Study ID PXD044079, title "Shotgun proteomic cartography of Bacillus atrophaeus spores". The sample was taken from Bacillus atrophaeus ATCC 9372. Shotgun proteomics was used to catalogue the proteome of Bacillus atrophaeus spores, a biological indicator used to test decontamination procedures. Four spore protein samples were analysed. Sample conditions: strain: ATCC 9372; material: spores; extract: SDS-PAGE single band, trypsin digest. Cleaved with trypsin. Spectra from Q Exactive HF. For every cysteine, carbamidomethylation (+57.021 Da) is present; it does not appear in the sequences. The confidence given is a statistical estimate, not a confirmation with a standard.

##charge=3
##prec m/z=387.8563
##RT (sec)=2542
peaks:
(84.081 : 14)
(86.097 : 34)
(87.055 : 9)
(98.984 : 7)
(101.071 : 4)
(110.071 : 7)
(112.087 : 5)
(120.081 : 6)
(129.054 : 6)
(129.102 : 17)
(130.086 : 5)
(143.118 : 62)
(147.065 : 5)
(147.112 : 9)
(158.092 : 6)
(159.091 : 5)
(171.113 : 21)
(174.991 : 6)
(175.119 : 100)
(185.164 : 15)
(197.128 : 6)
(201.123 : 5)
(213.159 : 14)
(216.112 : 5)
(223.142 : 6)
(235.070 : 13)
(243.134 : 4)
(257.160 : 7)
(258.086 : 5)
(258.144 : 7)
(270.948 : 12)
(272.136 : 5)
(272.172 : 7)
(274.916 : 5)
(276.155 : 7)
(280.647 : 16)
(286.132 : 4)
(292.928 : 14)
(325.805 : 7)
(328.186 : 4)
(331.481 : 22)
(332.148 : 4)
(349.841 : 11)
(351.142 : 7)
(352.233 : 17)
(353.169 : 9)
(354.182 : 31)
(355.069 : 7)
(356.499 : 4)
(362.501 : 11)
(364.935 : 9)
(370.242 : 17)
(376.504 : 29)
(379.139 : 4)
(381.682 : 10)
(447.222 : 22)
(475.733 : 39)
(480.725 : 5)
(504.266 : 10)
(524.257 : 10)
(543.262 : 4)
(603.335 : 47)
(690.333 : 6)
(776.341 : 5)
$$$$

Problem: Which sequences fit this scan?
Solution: NPGWFNRDR
Certainty: near certain

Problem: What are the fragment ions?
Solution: 175.119 = y1 | 280.647 = y4^2 | 354.182 = y5^2 | 447.222 = y6^2 | 475.733 = y7^2 | 524.257 = y8^2 | 349.841 = y8^3 | 158.092 = y1-NH3 | 272.136 = y2-H2O | 543.262 = y4-NH3 | 690.333 = y5-NH3 | 87.055 = a1 | 112.087 = R-NH3 immonium | 120.081 = F immonium | 159.091 = W immonium